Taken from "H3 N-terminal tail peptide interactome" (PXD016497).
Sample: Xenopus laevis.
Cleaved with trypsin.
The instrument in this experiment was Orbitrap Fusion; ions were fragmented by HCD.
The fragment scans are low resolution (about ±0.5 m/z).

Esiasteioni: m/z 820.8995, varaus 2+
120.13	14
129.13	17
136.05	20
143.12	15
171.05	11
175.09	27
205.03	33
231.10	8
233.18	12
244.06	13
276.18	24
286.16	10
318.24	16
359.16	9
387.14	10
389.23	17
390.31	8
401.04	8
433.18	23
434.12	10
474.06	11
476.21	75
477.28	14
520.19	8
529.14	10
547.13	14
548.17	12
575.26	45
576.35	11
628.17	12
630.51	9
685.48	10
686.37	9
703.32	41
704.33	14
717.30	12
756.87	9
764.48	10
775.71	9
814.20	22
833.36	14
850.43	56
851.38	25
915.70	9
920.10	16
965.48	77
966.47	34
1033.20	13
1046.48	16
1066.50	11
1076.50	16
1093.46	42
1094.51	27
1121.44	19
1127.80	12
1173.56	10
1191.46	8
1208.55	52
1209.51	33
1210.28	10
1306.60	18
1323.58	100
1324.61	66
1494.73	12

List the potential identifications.
#1 FGIDDQDFQVSLTR: 99%

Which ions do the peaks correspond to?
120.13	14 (n/a)
129.13	17 (n/a)
136.05	20 (n/a)
143.12	15 (n/a)
171.05	11 (n/a)
175.09	27 (y1+)
205.03	33 (b2+)
231.10	8 (n/a)
233.18	12 (n/a)
244.06	13 (n/a)
276.18	24 (y2+)
286.16	10 (n/a)
318.24	16 (b3+)
359.16	9 (n/a)
387.14	10 (n/a)
389.23	17 (y3+)
390.31	8 (n/a)
401.04	8 (n/a)
433.18	23 (b4+)
434.12	10 (n/a)
474.06	11 (n/a)
476.21	75 (y4+)
477.28	14 (y4+ iso1)
520.19	8 (a5+)
529.14	10 (n/a)
547.13	14 (n/a)
548.17	12 (b5+)
575.26	45 (y5+)
576.35	11 (y5+ iso1)
628.17	12 (n/a)
630.51	9 (n/a)
685.48	10 (n/a)
686.37	9 (n/a)
703.32	41 (y6+)
704.33	14 (y6+ iso1)
717.30	12 (n/a)
756.87	9 (n/a)
764.48	10 (n/a)
775.71	9 (n/a)
814.20	22 (n/a)
833.36	14 (y7-NH3+)
850.43	56 (y7+)
851.38	25 (y7+ iso1)
915.70	9 (n/a)
920.10	16 (n/a)
965.48	77 (y8+)
966.47	34 (y8+ iso1)
1033.20	13 (n/a)
1046.48	16 (n/a)
1066.50	11 (b9+)
1076.50	16 (y9-NH3+)
1093.46	42 (y9+)
1094.51	27 (y9+ iso1)
1121.44	19 (n/a)
1127.80	12 (n/a)
1173.56	10 (n/a)
1191.46	8 (n/a)
1208.55	52 (y10+)
1209.51	33 (y10+ iso1)
1210.28	10 (n/a)
1306.60	18 (y11-NH3+)
1323.58	100 (y11+)
1324.61	66 (y11+ iso1)
1494.73	12 (n/a)

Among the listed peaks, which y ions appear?
y1, y2, y3, y4, y5, y6, y7, y8, y9, y10 and y11.

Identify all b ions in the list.
b2, b3, b4, b5 and b9.

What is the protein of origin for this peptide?
Phosphatidylinositol 5-phosphate 4-kinase type-2 gamma (pip4k2c, Q5PQ01), residues 118 to 131; it is shared, with other genes numbering 1.